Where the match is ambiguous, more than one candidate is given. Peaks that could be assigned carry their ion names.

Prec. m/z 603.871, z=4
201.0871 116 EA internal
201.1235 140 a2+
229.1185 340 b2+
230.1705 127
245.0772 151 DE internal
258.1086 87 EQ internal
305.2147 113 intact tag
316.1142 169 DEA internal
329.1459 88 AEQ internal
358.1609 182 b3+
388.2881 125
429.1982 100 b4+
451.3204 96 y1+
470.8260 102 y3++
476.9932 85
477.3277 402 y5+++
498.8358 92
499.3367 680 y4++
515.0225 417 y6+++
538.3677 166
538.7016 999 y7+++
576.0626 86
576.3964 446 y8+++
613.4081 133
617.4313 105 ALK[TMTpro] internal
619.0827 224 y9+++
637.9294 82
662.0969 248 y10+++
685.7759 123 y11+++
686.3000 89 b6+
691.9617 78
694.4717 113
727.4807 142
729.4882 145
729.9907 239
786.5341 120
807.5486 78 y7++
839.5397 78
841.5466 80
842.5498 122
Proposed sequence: LDEAEQLALK[TMTpro]GGK[TMTpro]K[TMTpro]
Est. probability: 50%
Lower-ranked matches: LDEAEQIALK[TMTpro]GGK[TMTpro]K[TMTpro] (50%)
Measured neutral mass: 2411.455 Da

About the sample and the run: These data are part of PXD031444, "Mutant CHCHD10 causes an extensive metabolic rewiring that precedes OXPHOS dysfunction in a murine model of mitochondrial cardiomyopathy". Sample source (organism): Mus musculus. Peptides were generated by digestion with trypsin. Peptides were fragmented with HCD and the spectra were recorded on Orbitrap Fusion Lumos.